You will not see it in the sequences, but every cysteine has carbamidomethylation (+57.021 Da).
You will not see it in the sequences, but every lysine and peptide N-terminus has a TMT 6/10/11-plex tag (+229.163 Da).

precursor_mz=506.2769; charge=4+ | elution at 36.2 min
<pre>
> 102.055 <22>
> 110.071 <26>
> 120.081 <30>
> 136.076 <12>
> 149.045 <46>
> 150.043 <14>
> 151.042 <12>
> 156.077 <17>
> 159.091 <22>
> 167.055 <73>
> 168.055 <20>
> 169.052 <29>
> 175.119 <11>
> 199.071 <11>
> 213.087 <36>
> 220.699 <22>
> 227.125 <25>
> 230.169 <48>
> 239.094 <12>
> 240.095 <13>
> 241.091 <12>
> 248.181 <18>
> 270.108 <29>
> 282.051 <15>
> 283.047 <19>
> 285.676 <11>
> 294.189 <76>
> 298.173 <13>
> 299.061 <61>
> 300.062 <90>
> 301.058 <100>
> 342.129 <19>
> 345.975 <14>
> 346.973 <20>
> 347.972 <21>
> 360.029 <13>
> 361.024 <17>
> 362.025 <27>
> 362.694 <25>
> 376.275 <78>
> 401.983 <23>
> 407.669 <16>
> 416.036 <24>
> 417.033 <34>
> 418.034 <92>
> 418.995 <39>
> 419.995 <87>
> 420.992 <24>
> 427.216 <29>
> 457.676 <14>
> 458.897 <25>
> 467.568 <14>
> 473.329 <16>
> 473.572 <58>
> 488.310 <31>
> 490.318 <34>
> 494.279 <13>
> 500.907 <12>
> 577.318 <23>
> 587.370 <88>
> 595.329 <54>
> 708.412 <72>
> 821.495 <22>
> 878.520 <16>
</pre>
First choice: TYTLLGPDESEPNK - 99%
Modified residues: only the fixed ones; Molecular formula: C84[13C]8H146N18[15N]2O30; Theoretical neutral mass: 2021.0723 Da; Precursor error: +3.1 ppm; Bond coverage: 8 of 13; Source protein: Transcription elongation factor GreA (greA, A0A6P1ZF52); Protein positions: 102-115; Order not shown by the fragments: T1-Y2, P7-E11
Interpreted peaks:
102.06 immonium E
136.08 immonium Y
230.17 tag ion
270.11 internal-GPD
285.68 y3-NH3^2
294.19 y3^2
342.13 internal-PDE
376.28 y1
490.32 y2
494.28 b2
577.32 b3-H2O
587.37 y3
595.33 b3
708.41 b4
821.50 b5
878.52 b6

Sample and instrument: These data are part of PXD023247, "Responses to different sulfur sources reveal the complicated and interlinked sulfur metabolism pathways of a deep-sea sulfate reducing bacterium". Source organism: Oceanidesulfovibrio marinus. Sample conditions: run type: fraction series; strain: CS1; material: cells. Proteins were proteolysed with trypsin. MS instrument: Q Exactive Plus | fragmentation: HCD.